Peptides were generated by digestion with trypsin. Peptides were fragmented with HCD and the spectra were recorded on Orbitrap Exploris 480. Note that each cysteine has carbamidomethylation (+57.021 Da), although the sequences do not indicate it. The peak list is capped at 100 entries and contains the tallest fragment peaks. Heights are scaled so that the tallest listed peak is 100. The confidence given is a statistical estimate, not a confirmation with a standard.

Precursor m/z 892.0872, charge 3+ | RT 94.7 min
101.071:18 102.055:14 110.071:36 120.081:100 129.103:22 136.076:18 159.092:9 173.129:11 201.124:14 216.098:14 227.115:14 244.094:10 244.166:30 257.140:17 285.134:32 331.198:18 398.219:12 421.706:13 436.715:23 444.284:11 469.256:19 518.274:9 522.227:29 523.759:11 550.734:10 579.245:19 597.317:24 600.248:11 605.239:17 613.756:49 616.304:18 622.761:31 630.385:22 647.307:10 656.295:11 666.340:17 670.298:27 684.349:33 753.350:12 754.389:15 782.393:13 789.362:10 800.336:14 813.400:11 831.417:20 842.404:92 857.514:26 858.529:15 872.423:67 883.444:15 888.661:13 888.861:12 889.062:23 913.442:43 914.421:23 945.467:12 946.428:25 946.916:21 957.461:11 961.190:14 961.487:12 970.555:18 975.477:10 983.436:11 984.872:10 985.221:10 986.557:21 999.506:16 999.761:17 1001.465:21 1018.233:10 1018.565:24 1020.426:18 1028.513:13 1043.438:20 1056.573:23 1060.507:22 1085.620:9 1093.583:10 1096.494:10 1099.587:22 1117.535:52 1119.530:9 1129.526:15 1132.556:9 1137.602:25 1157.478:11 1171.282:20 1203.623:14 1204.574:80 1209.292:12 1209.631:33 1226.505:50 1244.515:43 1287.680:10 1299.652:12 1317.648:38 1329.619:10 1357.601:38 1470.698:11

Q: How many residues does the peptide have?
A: It has 24 residues.

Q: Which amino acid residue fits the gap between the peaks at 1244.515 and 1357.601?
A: The match is leucine or isoleucine (L/I): gap 113.086, residue mass 113.084.

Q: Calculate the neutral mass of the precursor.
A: M = (m/z − 1.00728) × 3 = 2673.240 Da.

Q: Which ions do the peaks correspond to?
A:
mz,ion
227.115,y2 +HA
616.304,y5 +FLE
842.404,y7 +PE
421.706,y7++
913.442,y8 +A
1060.507,y9 +F
1117.535,y10 +G
1204.574,y11 +S
1317.648,y12 +L
1043.438,b8
522.227,b8++
550.734,b9++ +G
1157.478,b10 +G
579.245,b10++
1244.515,b11 +S
622.761,b11++
1357.601,b12 +I
1226.505,b11-H2O
613.756,b11-H2O++
670.298,b12-H2O++
173.129,SI-CO internal
201.124,SI internal
216.098,EN-CO internal
244.094,EN internal
101.071,Q immonium
102.055,E immonium
110.071,H immonium
120.081,F immonium

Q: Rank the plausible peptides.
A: RQQEEENEGGSILSGFAPEFLEHA
ID confidence: high, 99%

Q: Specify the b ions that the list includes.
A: b8, b9, b10, b11 and b12.

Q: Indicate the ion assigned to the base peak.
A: That peak, m/z 120.081, is F immonium: the immonium ion of phenylalanine.

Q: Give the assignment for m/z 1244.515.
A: m/z 1244.515, ion b11, the first 11 residues (RQQEEENEGGS), charge 1+.